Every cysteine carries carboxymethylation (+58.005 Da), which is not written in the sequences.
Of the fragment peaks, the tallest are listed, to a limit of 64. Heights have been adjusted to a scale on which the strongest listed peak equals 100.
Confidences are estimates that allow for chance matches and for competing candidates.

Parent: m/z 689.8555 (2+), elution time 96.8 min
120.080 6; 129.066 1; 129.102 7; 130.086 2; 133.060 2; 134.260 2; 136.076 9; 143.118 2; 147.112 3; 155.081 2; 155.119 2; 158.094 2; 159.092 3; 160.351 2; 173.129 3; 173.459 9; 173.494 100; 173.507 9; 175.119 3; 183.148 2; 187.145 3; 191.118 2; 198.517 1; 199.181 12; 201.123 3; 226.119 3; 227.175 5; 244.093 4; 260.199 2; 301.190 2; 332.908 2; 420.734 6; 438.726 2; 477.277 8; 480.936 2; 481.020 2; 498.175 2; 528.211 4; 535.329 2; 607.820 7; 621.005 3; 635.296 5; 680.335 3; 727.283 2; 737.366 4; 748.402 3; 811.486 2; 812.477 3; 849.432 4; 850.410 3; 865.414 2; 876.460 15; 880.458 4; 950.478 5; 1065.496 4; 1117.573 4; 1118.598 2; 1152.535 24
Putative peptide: ILSDTTLWLCR (very high)
Modified residues: only the fixed ones
Calculated mass: 1377.6962 Da
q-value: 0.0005
Neutral mass: 1377.696 Da
Residues the ladder does not order: T6-L7, W8-C10
Ion assignments: [(1152.535, "y9"), (199.181, "a2"), (950.478, "y7"), (635.296, "y4"), (227.175, "b2"), (849.432, "y6"), (1065.496, "y8"), (175.119, "y1"), (159.092, "Imm-W"), (158.094, "y1-NH3")]

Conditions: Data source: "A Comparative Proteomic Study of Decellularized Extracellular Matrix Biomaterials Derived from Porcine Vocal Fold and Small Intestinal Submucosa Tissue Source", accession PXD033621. The sample was taken from Sus scrofa. Sample details: material: vocal fold; treatment: decellularized. Digestion enzyme: trypsin. Mass spectrometer: Orbitrap Fusion.